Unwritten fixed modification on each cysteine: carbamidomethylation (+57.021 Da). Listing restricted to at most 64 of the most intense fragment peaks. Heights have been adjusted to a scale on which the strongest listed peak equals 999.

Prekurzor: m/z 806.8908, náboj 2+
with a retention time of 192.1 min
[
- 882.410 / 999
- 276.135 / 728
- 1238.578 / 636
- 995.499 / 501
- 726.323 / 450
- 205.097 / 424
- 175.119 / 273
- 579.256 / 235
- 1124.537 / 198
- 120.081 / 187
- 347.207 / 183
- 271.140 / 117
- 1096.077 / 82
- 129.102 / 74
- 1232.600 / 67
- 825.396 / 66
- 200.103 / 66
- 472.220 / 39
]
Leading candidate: FGAVNELGVFGMTDR
Probability: 99%
Molecular formula: C71H109N19O22S; Error: -2.8 ppm; Organism: Pseudomonas putida; Order taken from the database: F1-G2, G11-D14
Identified fragments:
  120.081 imm F
  175.119 y1
  205.097 b2
  276.135 b3
  472.220 b5-NH3
  579.256 y5
  726.323 y6
  825.396 y7
  882.410 y8
  995.499 y9
  1124.537 y10
  1238.578 y11

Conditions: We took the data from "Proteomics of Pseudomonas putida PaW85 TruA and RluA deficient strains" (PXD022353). The sample analysed here came from Pseudomonas putida KT2440. Sample conditions: strain: PaW85 (KT2440 isogenic); material: whole cells; genotype: wild type; medium: M9 glucose + casamino acids; time: mid-log phase. The peptides result from digestion with trypsin. The mass spectrometer used for acquisition was LTQ Orbitrap XL.